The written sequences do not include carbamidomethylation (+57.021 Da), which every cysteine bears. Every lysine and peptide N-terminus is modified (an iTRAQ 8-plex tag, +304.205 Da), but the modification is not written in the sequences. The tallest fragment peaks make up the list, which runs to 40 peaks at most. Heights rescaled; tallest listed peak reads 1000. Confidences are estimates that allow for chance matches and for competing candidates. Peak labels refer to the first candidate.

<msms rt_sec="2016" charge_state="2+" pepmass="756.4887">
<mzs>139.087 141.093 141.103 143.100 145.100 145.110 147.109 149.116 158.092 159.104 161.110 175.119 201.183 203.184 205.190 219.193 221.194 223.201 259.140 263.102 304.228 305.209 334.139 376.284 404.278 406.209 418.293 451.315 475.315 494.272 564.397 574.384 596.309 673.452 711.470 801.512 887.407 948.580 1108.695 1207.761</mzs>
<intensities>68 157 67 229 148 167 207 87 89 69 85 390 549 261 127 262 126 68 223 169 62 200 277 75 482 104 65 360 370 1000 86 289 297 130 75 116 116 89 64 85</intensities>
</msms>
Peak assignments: 305.209 = cleaved tag, 376.284 = a1, 404.278 = b1, 451.315 = y1, 475.315 = b2, 564.397 = y2, 574.384 = b3, 673.452 = b4, 711.470 = y3, 801.512 = b5, 948.580 = b6, 1108.695 = y7
Leading candidate: VAVVQFIK, 99%
Calculated mass: 1510.9697 Da
Backbone bonds with an ion: 7 of 7
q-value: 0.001
From protein: Cob(I)alamin adenosyltransferase (cobO, B0JWG6)
Protein positions: 61-68
Protein's organism: Microcystis aeruginosa
Precursor neutral mass: 1510.963 Da
Residues whose order the peaks leave open: none

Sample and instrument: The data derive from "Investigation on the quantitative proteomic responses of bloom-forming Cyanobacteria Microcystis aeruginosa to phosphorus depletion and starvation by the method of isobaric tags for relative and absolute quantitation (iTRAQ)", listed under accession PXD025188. Derived from Microcystis aeruginosa. The sample: strain: FACHB-905; material: cells; medium: BG-11 with varied phosphorus; time: 7 days; mixed conditions: phosphorus 5.4 mg/L (2 replicates), 0.054 mg/L (3 replicates), 0 mg/L (3 replicates); fraction: SCX fraction 6. Proteins were proteolysed with trypsin. The mass spectrometer used was Q Exactive HF, with HCD as the fragmentation method.